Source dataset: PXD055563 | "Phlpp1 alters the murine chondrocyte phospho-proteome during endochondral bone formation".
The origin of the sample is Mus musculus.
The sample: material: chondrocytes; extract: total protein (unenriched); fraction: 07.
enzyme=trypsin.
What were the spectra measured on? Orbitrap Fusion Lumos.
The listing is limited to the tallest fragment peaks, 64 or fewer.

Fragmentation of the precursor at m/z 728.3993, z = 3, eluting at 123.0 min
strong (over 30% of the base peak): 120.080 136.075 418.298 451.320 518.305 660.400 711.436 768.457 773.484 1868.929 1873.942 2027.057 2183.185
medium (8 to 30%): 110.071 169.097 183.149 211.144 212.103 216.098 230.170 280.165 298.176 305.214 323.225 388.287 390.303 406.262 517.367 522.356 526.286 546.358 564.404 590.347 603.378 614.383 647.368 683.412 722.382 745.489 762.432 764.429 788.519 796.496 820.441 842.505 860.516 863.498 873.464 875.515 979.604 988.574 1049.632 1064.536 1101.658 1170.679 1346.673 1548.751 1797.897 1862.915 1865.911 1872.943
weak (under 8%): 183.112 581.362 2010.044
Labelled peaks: 451.320 is y1 +K(+304.21), 522.356 is y2 +A, 406.262 is b1 +(+304.21)-T, 722.382 is b4 +AMN, 1346.673 is b9, 1548.751 is b11 +MA, 2183.185 is p, 120.080 is F immonium, 305.214 is cleaved tag
Ranking:
1. (+304.21)-TAMNVNEIFMAIAK(+304.21) + a sodium ion in place of a proton (+21.982 Da) (site open), probability 40%